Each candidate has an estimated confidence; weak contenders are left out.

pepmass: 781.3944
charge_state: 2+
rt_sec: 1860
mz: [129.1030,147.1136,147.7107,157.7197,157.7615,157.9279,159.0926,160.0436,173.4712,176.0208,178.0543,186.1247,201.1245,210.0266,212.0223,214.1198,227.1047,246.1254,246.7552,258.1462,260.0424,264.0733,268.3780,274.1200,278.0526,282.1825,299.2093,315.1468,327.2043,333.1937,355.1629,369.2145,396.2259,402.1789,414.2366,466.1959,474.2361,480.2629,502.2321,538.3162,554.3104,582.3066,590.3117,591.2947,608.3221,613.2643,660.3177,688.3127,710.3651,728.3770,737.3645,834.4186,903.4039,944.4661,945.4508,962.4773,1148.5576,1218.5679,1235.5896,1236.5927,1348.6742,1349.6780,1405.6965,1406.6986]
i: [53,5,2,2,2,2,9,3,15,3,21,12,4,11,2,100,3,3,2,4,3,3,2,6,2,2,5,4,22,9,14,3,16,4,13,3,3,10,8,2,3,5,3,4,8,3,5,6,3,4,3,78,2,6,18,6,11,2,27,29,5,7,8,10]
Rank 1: (cam)-VGISWQPEQFWK
ID confidence: 0.90
Mods: carbamidomethylation on the N-terminus
Assignments:
a1: 129.1030
y1: 147.1136
imm. W: 159.0926
a2: 186.1247
IS internal: 201.1245
b2: 214.1198
PE internal: 227.1047
SW-28 internal: 246.1254
GIS internal: 258.1462
SW internal: 274.1200
a3: 299.2093
WQ internal: 315.1468
b3: 327.2043
y2: 333.1937
QPE internal: 355.1629
b4-18: 396.2259
SWQ internal: 402.1789
b4: 414.2366
y3: 480.2629
PEQF internal: 502.2321
b5-18: 582.3066
y4-18: 590.3117
y4-17: 591.2947
y4: 608.3221
PEQFW internal: 688.3127
b6-18: 710.3651
b6: 728.3770
y5: 737.3645
y6: 834.4186
y7-18: 944.4661
y7-17: 945.4508
y7: 962.4773
y8: 1148.5576
y9-17: 1218.5679
y9: 1235.5896
y9 isotope: 1236.5927
y10: 1348.6742
y10 isotope: 1349.6780
y11: 1405.6965
y11 isotope: 1406.6986

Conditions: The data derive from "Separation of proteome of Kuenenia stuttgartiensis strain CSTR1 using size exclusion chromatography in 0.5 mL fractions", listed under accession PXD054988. Organism(s): Candidatus Kuenenia stuttgartensis. Recorded for this sample: run type: fraction series; strain: CSTR1; material: cell extract; extract: size exclusion fraction F4 (0.5 mL); fraction: F4. The digest was prepared with trypsin. These are HCD spectra acquired on Orbitrap Fusion.